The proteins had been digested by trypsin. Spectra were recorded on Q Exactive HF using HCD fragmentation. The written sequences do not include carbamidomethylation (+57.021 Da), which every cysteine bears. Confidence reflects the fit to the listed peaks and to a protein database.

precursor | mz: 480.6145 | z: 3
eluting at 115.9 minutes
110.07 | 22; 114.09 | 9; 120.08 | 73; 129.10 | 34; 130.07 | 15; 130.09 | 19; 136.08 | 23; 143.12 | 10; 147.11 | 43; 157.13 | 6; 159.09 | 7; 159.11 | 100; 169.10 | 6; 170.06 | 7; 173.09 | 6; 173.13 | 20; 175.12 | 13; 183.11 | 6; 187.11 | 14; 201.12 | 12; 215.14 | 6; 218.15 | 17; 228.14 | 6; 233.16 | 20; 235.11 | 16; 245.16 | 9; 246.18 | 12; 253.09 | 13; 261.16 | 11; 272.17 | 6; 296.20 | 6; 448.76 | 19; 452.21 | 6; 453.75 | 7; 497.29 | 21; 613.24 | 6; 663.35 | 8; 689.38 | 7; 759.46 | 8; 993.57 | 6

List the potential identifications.
SVFLPHDSILIAK
How sure: 99%

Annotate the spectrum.
y(1): 147.11
y(2): 218.15
y(7): 759.46
y(8)(2+): 448.76
y(9): 993.57
y(9)(2+): 497.29
b(2): 187.11
y(1)-18: 129.10
y(1)-17: 130.09
y(2)-17: 201.12
b(2)-18: 169.10
a(2): 159.11
internal-FL-28: 233.16
internal-HD: 253.09
internal-FL: 261.16
internal-PHDSIL: 663.35
immonium H: 110.07
immonium F: 120.08

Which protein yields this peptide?
CABIT domain-containing protein (C35E7.6, O61770, Caenorhabditis elegans), residues 193 to 205.

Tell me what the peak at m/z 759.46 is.
m/z 759.46 is labelled y(7), which refers to the last 7 residues (DSILIAK), charge 1+.

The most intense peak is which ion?
You are looking at a(2) at m/z 159.11, which corresponds to the first 2 residues (SV), charge 1+, minus CO.

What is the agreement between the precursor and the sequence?
The m/z calculates to 480.6134, so the error is +2.3 ppm.